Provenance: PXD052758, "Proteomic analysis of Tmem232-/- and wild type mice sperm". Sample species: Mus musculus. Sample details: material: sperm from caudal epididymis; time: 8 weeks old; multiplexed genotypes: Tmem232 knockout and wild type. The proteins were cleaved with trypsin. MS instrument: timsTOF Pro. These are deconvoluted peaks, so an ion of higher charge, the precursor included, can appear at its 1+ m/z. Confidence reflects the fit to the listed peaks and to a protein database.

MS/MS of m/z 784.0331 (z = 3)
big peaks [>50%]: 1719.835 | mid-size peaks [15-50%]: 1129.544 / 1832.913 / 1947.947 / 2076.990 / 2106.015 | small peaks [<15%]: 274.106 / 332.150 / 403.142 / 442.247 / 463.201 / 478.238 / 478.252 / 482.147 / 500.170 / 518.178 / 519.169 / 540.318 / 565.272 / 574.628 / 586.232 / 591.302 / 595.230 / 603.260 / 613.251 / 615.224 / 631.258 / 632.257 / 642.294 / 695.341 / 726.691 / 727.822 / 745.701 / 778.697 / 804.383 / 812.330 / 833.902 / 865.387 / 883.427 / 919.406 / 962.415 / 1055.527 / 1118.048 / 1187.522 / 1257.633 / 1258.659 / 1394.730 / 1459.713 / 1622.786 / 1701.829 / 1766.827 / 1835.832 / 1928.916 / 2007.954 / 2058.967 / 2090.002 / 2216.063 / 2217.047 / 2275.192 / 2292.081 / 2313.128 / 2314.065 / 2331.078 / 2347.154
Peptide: N(deam)GTEDLPYAMKPIDYYTETK 95%
Mods: deamidation on N1; Chemical formula: C105H156N22O37S; Precursor error: +2.2 ppm; Matched intensity: 64%; Cleavages seen: 13 of 19; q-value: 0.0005; Precursor neutral mass: 2349.077 Da; Stretches of unproven order: G2-T3, P12-I13, T17-K20
Annotated peaks: 274.106 = b3; 403.142 = b4; 463.201 = PYAM internal; 478.252 = y4; 500.170 = b5-H2O; 518.178 = b5; 565.272 = y9^2; 603.260 = a6; 613.251 = b6-H2O; 631.258 = b6; 804.383 = y6; 919.406 = y7; 962.415 = b9; 1118.048 = y19^2; 1129.544 = y9; 1257.633 = y10; 1459.713 = y12; 1622.786 = y13; 1701.829 = y14-H2O; 1719.835 = y14; 1832.913 = y15; 1947.947 = y16; 2058.967 = y17-H2O; 2076.990 = y17; 2217.047 = y19-H2O